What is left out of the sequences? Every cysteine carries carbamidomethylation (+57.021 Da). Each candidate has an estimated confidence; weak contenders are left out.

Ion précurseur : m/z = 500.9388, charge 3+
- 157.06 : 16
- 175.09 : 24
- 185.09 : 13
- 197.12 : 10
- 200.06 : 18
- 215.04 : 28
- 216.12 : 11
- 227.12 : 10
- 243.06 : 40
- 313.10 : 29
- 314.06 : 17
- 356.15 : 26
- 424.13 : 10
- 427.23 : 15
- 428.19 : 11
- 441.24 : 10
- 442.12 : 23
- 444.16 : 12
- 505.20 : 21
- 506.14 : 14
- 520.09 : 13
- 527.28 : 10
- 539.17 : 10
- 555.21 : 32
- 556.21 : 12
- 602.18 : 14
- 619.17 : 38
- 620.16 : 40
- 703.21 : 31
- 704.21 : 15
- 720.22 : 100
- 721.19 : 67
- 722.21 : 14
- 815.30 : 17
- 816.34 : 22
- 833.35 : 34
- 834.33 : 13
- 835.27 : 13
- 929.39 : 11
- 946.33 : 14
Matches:
1. LEIAQILTNNSER (99%)
Mods: none | Chemical formula: C63H109N19O23 | Share of listed intensity explained: 61% | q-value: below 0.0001
Peak labels:
175.09	y1
505.20	y4
619.17	y5
720.22	y6
833.35	y7
946.33	y8
243.06	b2
356.15	b3
427.23	b4
555.21	b5
157.06	y1-H2O
602.18	y5-NH3
703.21	y6-NH3
815.30	y7-H2O
816.34	y7-NH3
929.39	y8-NH3
215.04	a2
527.28	a5
556.21	b5 isotope
704.21	y6-NH3 isotope
834.33	y7 isotope

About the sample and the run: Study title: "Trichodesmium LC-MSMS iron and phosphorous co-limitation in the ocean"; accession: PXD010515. organism=Trichodesmium erythraeum IMS101. Recorded for this sample: strain: IMS101. Enzymatic digestion was performed using trypsin. Acquisition instrument: Orbitrap Fusion. Low-resolution MS/MS; allow 0.5 m/z on fragment masses.